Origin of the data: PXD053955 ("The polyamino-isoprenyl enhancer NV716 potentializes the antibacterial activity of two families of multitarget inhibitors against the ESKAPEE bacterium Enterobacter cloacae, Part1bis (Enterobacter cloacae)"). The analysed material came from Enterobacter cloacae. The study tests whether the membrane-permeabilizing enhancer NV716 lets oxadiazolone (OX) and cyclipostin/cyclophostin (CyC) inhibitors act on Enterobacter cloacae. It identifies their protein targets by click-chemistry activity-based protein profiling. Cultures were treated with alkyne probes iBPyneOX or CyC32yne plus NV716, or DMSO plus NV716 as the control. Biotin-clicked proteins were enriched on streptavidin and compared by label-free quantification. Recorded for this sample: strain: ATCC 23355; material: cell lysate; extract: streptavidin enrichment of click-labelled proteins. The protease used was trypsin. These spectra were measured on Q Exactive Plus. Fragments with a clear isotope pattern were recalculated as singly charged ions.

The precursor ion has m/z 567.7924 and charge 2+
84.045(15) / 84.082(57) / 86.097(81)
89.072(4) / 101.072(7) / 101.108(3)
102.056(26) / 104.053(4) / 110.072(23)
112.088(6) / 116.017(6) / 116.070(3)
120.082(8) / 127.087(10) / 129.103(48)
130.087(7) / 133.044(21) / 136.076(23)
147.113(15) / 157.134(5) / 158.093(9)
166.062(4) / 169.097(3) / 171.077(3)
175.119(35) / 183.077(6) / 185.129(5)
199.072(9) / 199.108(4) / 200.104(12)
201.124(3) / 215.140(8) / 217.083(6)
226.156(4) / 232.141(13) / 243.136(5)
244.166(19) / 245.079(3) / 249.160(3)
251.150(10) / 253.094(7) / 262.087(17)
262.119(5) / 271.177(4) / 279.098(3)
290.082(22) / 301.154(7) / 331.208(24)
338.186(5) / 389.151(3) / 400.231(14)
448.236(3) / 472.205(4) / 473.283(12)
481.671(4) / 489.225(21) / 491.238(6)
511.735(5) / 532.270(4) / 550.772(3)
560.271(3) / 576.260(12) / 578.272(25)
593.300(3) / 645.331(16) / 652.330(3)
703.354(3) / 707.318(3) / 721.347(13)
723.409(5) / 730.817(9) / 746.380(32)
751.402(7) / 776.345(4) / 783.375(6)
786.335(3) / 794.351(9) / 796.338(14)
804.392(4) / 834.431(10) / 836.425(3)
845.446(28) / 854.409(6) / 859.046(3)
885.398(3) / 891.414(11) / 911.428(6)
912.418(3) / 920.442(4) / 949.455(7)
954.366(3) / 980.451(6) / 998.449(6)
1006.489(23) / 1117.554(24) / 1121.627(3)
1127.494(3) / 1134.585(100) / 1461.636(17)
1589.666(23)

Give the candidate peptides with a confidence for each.
  KGDIGAFDSPK, near certain, 99%

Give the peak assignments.
K-NH3 immonium at 84.08, L/I immonium at 86.10, a1+ at 101.11, F immonium at 120.08, y1-H2O+ at 129.10, y1-NH3+ at 130.09, y1+ at 147.11, b2-NH3+ at 169.10, y2-H2O+ at 226.16, y2+ at 244.17, b3+ at 301.15, y5-NH3+ at 576.26, y5+ at 593.30, y7-H2O+ at 703.35, y7+ at 721.35, b8+ at 804.39, y8+ at 834.43, b9+ at 891.41, y9+ at 949.46, y10+ at 1006.49, parent+ at 1134.59

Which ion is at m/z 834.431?
The ion at m/z 834.431 is y8+, corresponding to the last 8 residues (IGAFDSPK), charge 1+.

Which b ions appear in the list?
b3, b8 and b9.